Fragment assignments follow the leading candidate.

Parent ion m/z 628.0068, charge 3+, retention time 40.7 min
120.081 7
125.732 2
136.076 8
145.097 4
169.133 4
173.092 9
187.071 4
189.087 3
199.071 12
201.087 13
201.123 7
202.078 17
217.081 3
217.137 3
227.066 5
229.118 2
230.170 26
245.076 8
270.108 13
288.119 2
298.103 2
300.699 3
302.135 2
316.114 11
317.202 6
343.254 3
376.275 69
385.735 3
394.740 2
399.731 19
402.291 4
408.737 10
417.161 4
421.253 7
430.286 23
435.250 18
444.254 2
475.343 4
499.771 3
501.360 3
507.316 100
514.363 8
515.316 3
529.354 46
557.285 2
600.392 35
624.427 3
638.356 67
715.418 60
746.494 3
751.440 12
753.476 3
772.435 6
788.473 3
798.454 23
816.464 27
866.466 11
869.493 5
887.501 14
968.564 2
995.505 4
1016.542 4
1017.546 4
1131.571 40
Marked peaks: y1+ 376.275; y2+ 507.316; y3+ 638.356; y4+ 751.440; y5+ 866.466; y6+ 995.505; b1+ 317.202; b2+ 430.286; b3+ 529.354; b4+ 600.392; b5+ 715.418; b6+ 816.464; b7+ 887.501; b8+ 1016.542; b9+ 1131.571; b6-H2O+ 798.454; b7-H2O+ 869.493; a2+ 402.291; a3+ 501.360; a6+ 788.473; int(TA-CO) 145.097; int(TA) 173.092; int(AD) 187.071; int(DT-CO) 189.087; int(DT-H2O) 199.071; int(AE) 201.087; int(DL-CO) 201.123; int(DT) 217.081; int(ED-H2O) 227.066; int(DL) 229.118; int(ED) 245.076; int(ADT-H2O) 270.108; int(ADT) 288.119; int(AED-H2O) 298.103; int(TAE) 302.135; int(AED) 316.114; int(DTAE) 417.161; intact tag 230.170; b8+ 13C 1017.546
ID: [+229.1629]-SIVADTAEDLMMK[+229.1629] - very high, 99%
Modifications: a TMT 6/10/11-plex tag on the N-terminus and a TMT 6/10/11-plex tag on K13; Formula: C75[13C]8H142N16[15N]2O26S2; Calculated monoisotopic mass: 1880.9993 Da; Precursor error: -0.4 ppm; Matched intensity: 83%; Bond coverage: 12 of 12; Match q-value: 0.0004; Observed mass: 1880.999 Da; Termini: one end was not made by the enzyme

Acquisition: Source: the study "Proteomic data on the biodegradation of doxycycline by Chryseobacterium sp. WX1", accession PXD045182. The biological source of the sample is Chryseobacterium sp. P567. Conditions of this sample: strain: WX1; material: cells; time: 24 h; medium: doxycycline degradation medium. The sample was digested using trypsin. The measurements used Orbitrap Exploris 480 as the mass spectrometer and HCD for fragmentation.